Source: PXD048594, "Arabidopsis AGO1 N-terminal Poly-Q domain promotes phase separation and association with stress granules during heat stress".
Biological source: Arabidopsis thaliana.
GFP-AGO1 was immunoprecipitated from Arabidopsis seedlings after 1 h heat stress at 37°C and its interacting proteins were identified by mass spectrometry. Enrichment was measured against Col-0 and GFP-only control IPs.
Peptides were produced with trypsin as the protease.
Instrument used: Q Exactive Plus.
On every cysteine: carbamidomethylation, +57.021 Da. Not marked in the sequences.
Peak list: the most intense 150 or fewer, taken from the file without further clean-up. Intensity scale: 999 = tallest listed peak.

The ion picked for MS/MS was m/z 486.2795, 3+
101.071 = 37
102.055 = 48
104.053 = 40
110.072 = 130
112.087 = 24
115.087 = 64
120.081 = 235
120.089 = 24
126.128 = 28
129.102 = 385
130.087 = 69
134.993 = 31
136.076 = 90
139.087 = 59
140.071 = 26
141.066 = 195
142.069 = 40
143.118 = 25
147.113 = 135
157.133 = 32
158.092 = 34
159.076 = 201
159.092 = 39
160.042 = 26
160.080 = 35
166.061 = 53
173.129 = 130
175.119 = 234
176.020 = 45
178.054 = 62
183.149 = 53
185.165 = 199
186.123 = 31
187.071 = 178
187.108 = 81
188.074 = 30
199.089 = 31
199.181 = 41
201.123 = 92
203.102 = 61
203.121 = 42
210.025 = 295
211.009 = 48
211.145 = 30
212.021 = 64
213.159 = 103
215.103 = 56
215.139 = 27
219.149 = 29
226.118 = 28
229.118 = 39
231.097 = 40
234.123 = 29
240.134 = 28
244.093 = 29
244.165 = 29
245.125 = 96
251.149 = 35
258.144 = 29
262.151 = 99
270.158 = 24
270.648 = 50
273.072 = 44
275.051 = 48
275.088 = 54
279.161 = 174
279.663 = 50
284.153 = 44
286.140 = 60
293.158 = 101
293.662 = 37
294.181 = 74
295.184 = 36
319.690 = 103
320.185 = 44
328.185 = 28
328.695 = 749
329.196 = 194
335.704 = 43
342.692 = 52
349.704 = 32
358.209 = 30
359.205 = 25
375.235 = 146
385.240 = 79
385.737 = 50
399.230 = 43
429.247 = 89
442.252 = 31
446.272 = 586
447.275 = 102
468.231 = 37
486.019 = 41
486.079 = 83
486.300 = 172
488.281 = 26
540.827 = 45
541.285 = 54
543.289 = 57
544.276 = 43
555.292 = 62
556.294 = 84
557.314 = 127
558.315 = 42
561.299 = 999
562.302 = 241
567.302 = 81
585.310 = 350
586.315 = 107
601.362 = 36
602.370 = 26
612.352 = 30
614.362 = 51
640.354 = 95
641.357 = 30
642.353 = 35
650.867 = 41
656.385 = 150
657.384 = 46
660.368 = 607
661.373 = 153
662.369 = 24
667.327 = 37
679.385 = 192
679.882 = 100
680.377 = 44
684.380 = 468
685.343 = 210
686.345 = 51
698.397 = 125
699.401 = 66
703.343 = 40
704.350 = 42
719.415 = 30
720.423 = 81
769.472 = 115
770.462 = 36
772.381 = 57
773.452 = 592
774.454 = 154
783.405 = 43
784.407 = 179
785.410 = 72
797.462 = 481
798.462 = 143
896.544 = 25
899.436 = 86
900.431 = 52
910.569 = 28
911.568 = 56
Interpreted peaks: [(561.299, "y5"), (660.368, "y6"), (773.452, "y7"), (446.272, "y4"), (797.462, "b8"), (684.380, "b7"), (129.102, "a2"), (585.310, "b6"), (562.302, "y5 M+1"), (175.119, "y1"), (159.076, "int DA-CO"), (185.165, "int VL-CO"), (679.385, "y13(2+)"), (187.071, "int DA"), (774.454, "y7 M+1"), (661.373, "y6 M+1"), (656.385, "a7"), (375.235, "y3"), (798.462, "b8 M+1"), (173.129, "int TV-CO"), (557.314, "a6"), (769.472, "a8"), (586.315, "b6 M+1"), (213.159, "int VL"), (447.275, "y4 M+1"), (293.158, "b6(2+)"), (679.882, "y13(2+) M+1"), (262.151, "y2"), (245.125, "y2-NH3"), (201.123, "int TV"), (429.247, "y4-NH3"), (187.108, "int VD-CO"), (567.302, "b6-H2O"), (286.140, "int VDA"), (139.087, "b2-H2O"), (543.289, "y5-H2O"), (215.103, "int VD"), (342.692, "b7(2+)"), (657.384, "a7 M+1"), (284.153, "b6-H2O(2+)"), (544.276, "y5-NH3"), (558.315, "a6 M+1"), (650.867, "y12(2+)"), (293.662, "b6(2+) M+1"), (160.080, "int DA-CO M+1"), (642.353, "y6-H2O"), (158.092, "y1-NH3"), (186.123, "a3"), (188.074, "int DA M+1"), (358.209, "y3-NH3"), (234.123, "b5-NH3(2+)"), (328.185, "int LVD"), (112.087, "Imm-R-NH3")]
Candidate: VGGRNTVLVDALSR - confident, 99%
Mods: none; Elemental formula: C61H109N21O20; Matched intensity: 57%; Bonds covered: 10 of 13; Precursor neutral mass: 1455.817 Da; Stretches of unproven order: G3-T6